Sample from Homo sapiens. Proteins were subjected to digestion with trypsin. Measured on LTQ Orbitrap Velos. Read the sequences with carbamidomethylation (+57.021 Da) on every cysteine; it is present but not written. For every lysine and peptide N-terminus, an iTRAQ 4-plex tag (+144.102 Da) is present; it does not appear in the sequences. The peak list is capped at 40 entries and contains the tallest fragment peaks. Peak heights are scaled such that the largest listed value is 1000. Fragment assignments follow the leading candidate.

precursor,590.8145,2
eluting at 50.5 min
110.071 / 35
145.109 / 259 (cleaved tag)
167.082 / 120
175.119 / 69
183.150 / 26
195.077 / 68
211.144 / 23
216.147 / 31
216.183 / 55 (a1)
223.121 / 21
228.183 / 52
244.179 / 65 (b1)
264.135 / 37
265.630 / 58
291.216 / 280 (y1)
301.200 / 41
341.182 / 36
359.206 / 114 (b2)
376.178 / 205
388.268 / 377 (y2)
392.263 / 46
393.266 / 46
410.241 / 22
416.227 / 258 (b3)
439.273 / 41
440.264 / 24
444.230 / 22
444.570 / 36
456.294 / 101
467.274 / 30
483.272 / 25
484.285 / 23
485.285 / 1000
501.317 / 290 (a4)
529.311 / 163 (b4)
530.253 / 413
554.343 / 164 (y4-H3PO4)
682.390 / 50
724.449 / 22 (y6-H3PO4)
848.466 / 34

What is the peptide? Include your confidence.
VDGLPS(+79.97)PK
Confidence: very strong
Next best: none close

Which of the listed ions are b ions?
b1, b2, b3 and b4.

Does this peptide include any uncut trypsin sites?
No missed cleavages.

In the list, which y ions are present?
y1 and y2.

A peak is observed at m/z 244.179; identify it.
The ion observed at m/z 244.179 is b1. It represents the first residue (V), charge 1+.